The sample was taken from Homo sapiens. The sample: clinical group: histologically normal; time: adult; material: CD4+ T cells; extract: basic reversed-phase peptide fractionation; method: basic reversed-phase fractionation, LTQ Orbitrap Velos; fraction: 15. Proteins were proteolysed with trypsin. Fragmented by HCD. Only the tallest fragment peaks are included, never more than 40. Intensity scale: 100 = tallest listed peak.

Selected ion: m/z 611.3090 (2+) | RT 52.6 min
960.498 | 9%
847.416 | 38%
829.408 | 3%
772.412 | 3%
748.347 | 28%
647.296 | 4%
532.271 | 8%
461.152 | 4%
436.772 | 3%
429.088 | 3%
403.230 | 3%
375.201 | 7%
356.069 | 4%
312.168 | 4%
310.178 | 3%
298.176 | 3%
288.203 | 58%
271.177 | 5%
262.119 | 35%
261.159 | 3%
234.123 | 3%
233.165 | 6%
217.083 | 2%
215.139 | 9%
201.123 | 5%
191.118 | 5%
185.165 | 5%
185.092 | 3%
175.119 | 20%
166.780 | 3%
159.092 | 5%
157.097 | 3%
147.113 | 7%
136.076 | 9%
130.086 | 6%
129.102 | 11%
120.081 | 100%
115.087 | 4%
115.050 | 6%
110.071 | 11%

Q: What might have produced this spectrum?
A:
- [Carbamyl]-AFIVTDEDIR | 99%

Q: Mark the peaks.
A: 115.050 (b1); 120.081 (imm. F); 175.119 (y1); 201.123 (VT internal); 217.083 (TD internal); 233.165 (FI-CO internal); 234.123 (a2); 261.159 (FI internal); 262.119 (b2); 271.177 (y2-NH3); 288.203 (y2); 375.201 (b3); 403.230 (y3); 461.152 (TDED internal); 532.271 (y4); 647.296 (y5); 748.347 (y6); 829.408 (y7-H2O); 847.416 (y7); 960.498 (y8)

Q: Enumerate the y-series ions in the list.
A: y1, y2, y3, y4, y5, y6, y7 and y8.

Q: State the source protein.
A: Methyl-CpG-binding domain protein 2 (MBD2, Q9UBB5), residues 361 to 370.

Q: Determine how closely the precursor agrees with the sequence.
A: From the calculated m/z, 611.3091, an error of -0.2 ppm follows.

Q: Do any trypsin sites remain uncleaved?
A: No.